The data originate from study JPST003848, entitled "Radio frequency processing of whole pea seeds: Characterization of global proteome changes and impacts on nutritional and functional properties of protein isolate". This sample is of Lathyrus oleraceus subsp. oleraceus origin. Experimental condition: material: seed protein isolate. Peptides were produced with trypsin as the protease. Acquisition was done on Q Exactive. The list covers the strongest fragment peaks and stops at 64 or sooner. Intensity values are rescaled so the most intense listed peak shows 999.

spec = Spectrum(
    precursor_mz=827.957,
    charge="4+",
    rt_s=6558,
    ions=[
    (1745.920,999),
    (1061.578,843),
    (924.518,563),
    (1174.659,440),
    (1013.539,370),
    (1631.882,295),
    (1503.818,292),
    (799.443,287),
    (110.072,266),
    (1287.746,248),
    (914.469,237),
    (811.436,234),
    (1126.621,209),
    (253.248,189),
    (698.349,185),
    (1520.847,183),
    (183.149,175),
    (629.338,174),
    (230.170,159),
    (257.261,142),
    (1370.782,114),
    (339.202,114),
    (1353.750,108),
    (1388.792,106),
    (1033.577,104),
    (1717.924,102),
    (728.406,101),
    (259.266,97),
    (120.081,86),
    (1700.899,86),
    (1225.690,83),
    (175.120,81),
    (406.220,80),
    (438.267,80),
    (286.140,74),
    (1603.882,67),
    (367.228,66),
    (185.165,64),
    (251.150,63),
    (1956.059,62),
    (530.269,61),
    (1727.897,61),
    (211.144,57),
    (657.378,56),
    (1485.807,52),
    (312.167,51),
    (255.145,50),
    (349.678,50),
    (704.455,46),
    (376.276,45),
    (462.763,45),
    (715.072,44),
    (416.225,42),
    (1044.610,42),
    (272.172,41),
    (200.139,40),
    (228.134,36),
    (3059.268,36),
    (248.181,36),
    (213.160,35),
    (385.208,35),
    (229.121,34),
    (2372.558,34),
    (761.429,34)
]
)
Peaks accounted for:
175.120,y1 +R
272.172,y2 +P
416.225,y4 +SG
530.269,y5 +N
629.338,y6 +V
728.406,y7 +V
799.443,y8 +A
914.469,y9 +D
1013.539,y10 +V
1126.621,y11 +I
1225.690,y12 +V
1353.750,y13 +Q
367.228,b1 +[TMT6plex]-H
438.267,b2 +A
698.349,b4 +ME
349.678,b4 2+
811.436,b5 +I
406.220,b5 2+
924.518,b6 +I
462.763,b6 2+
1061.578,b7 +H
1174.659,b8 +L
1287.746,b9 +L
1388.792,b10 +T
1503.818,b11 +D
1631.882,b12 +Q
1745.920,b13 +N
1956.059,b15 +PI
255.145,y2-NH3
312.167,y3-NH3
1370.782,b10-H2O
1485.807,b11-H2O
1727.897,b13-H2O
1033.577,a7
1603.882,a12
1717.924,a13
183.149,internal PI-CO
185.165,internal VI-CO
200.139,internal QV-CO
211.144,internal PI
213.160,internal VI
228.134,internal QV
251.150,internal IH
286.140,internal VDA
339.202,internal PIQ
385.208,internal VDAV
110.072,imm(H)
230.170,tag ion
Sequence: [TMT6plex]-HAMEIIHLLTDQNPIQVIVDAVVNSGPR (confidence 99%)
Calculated monoisotopic mass: 3307.7914 Da; Explained intensity: 87%; Protein: Ribosomal protein S5 (KIW84_031092, A0A9D4XU33); Protein positions: 100-127; Species: Pisum sativum; Order not fixed by the main ion series: M3-E4, P14-I15, S25-G26